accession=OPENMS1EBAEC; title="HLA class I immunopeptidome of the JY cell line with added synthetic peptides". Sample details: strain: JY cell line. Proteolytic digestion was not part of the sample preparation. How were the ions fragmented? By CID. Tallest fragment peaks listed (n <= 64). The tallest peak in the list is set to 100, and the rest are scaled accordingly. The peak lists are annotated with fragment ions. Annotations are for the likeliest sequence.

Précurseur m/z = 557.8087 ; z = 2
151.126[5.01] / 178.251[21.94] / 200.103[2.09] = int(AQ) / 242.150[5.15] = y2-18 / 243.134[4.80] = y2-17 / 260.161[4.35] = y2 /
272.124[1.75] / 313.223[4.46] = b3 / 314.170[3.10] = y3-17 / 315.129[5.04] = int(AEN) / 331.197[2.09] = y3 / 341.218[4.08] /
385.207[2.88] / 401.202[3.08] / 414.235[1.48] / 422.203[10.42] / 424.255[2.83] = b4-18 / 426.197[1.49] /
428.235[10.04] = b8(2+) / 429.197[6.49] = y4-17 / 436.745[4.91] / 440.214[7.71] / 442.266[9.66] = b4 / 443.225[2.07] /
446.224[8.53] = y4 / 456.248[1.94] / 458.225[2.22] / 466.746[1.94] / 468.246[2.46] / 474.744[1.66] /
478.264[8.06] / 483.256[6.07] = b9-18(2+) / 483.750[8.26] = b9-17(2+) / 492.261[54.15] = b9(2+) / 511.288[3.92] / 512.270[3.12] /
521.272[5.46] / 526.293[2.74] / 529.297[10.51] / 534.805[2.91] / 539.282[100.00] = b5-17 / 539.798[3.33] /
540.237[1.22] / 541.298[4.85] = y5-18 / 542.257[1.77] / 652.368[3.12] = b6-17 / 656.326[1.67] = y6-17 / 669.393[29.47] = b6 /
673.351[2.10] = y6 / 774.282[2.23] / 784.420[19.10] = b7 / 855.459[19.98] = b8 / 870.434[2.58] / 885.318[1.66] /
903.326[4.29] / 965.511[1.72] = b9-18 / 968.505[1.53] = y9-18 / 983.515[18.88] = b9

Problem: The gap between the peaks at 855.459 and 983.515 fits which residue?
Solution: Between the peaks lies a gap of 128.056, matching glutamine (Q), for which the residue mass is 128.059.

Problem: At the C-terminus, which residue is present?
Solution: Leucine or isoleucine, L/I.

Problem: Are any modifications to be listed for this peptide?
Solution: None to report.

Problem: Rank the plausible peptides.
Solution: KLAENIDAQL (99%)

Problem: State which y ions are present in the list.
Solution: y2, y3, y4 and y6.

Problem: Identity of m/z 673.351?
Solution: m/z: 673.351 | Ion: y6 | Description: the last 6 residues (NIDAQL), charge 1+